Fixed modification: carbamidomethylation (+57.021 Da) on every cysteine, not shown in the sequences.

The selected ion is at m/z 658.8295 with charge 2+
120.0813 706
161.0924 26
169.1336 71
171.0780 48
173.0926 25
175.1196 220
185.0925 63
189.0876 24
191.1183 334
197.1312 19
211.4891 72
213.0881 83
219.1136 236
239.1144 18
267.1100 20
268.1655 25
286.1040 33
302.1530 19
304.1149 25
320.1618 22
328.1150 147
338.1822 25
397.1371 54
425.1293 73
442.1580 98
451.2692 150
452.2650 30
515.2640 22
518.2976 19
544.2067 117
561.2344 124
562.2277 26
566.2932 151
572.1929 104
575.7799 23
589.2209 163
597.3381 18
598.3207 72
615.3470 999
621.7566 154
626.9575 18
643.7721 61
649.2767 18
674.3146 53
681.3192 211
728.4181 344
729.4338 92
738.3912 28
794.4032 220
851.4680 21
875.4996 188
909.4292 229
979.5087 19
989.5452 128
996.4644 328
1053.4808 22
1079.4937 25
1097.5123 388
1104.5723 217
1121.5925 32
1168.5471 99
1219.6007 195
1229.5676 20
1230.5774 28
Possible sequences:
1) PDDNFIPTLER (0.99)
Theoretical neutral mass: 1315.6408 Da
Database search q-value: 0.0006
Protein: Aminotransferase (BruAb1_1276, Q57CM1)
Position in protein: 148-158
Stretches of unproven order: T8-E10
Explained peaks: 175.1196 [y1]; 518.2976 [y4]; 615.3470 [y5]; 875.4996 [y7]; 989.5452 [y8]; 1104.5723 [y9]; 1219.6007 [y10]; 213.0881 [b2]; 328.1150 [b3]; 442.1580 [b4]; 589.2209 [b5]; 597.3381 [y5-H2O]; 598.3207 [y5-NH3]; 425.1293 [b4-NH3]; 996.4644 [b9-NH3]; 185.0925 [a2]; 561.2344 [a5]; 120.0813 [F immonium]

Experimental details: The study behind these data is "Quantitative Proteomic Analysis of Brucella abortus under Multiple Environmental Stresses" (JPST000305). Species of origin: Brucella abortus. Cells were washed, sonicated in lysis buffer, then proteins were reduced, alkylated and trypsin-digested in solution. Nano-LC C18, 195 min gradient, Q Exactive HF, data-dependent top-15 HCD, label-free quantification with Proteome Discoverer/SEQUEST. Sample details: strain: 104-M; material: cells. The proteins had been digested by trypsin.